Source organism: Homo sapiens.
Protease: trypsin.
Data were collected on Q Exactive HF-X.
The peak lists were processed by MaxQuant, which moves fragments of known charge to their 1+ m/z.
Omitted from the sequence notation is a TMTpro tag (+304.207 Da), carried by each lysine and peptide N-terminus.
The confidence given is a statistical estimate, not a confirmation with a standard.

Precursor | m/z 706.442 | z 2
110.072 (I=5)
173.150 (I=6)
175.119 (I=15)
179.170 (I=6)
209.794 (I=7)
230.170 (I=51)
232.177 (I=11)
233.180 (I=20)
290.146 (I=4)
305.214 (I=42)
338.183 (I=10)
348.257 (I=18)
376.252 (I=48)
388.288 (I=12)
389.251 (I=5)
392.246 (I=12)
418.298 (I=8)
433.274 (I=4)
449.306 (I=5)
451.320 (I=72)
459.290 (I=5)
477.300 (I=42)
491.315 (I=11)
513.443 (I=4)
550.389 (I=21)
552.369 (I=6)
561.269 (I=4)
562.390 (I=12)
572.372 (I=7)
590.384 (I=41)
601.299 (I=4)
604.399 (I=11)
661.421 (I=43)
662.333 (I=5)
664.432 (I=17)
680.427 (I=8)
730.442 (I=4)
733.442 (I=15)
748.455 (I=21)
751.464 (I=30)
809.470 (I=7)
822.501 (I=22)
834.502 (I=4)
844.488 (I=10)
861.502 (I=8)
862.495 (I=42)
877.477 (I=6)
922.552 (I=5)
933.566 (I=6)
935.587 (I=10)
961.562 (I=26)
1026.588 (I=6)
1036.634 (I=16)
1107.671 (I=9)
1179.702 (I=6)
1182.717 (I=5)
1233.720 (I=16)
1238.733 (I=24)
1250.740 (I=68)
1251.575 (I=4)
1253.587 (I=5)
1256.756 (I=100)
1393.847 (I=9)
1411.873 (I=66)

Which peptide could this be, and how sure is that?
1) ATLASNVK (confidence 99%)

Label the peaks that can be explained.
mz,ion
451.320,y1
1411.873,p
376.252,b1
661.421,b4
477.300,b2
862.495,b6
305.214,whole tag
590.384,b3
751.464,y4
961.562,b7
822.501,y5
550.389,y2
748.455,b5
348.257,a1
664.432,y3
1036.634,y7
562.390,a3
935.587,y6
844.488,b6-H2O
572.372,b3-H2O
933.566,a7
459.290,b2-H2O
449.306,a2
730.442,b5-H2O
834.502,a6

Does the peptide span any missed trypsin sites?
No.

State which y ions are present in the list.
y1, y2, y3, y4, y5, y6 and y7.